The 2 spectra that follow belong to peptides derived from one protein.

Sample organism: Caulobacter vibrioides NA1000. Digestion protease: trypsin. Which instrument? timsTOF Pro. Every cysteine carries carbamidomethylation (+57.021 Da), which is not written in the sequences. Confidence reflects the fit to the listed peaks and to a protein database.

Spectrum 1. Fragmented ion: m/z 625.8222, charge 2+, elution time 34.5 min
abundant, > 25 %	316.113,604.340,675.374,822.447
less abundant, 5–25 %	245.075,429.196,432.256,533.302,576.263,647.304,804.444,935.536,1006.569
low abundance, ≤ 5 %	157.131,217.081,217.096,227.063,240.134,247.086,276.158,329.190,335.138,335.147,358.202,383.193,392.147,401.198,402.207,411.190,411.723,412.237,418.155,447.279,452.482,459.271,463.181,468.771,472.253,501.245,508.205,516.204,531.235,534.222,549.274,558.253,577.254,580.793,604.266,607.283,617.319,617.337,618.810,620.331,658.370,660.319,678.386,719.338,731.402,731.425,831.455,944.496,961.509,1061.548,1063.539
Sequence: DEAIFAATGVTR
Confidence: firm
Fragment assignments:
| m/z | ion |
|---|---|
| 432.256 | y4 |
| 533.302 | y5 |
| 604.340 | y6 |
| 675.374 | y7 |
| 822.447 | y8 |
| 411.723 | y8(2+) |
| 935.536 | y9 |
| 1006.569 | y10 |
| 245.075 | b2 |
| 316.113 | b3 |
| 429.196 | b4 |
| 576.263 | b5 |
| 647.304 | b6 |
| 358.202 | y3-NH3 |
| 329.190 | y7-H2O(2+) |
| 804.444 | y8-H2O |
| 459.271 | y9-H2O(2+) |
| 227.063 | b2-H2O |
| 411.190 | b4-H2O |
| 558.253 | b5-H2O |
| 217.081 | a2 |
| 617.319 | p-NH3(2+) |

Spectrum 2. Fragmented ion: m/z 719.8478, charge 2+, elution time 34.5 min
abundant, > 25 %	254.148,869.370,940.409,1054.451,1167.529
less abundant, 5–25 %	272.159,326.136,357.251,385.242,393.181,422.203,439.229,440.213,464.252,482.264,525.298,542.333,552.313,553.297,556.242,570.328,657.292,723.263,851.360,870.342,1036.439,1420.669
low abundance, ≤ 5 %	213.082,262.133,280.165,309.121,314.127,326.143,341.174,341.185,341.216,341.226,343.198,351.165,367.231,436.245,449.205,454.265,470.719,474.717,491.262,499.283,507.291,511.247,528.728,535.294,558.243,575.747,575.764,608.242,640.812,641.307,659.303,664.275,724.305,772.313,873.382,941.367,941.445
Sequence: GTLLNAPDTYMDK
Confidence: firm
Fragment assignments:
| m/z | ion |
|---|---|
| 393.181 | y3 |
| 556.242 | y4 |
| 657.292 | y5 |
| 772.313 | y6 |
| 869.370 | y7 |
| 940.409 | y8 |
| 1054.451 | y9 |
| 1167.529 | y10 |
| 640.812 | y11(2+) |
| 272.159 | b3 |
| 385.242 | b4 |
| 499.283 | b5 |
| 570.328 | b6 |
| 851.360 | y7-H2O |
| 1036.439 | y9-H2O |
| 575.764 | y10-NH3(2+) |
| 254.148 | b3-H2O |
| 367.231 | b4-H2O |
| 482.264 | b5-NH3 |
| 552.313 | b6-H2O |
| 553.297 | b6-NH3 |
| 357.251 | a4 |
| 542.333 | a6 |
| 341.216 | internal LLN |
| 723.263 | internal PDTYMD |

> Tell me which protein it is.
Fructose-1,6-bisphosphatase (glpX, A0A0H3C840).

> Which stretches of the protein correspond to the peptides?
GTLLNAPDTYMDK (115-127), DEAIFAATGVTR (269-280).

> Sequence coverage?
Sequence coverage is 8% (25 of 317 residues).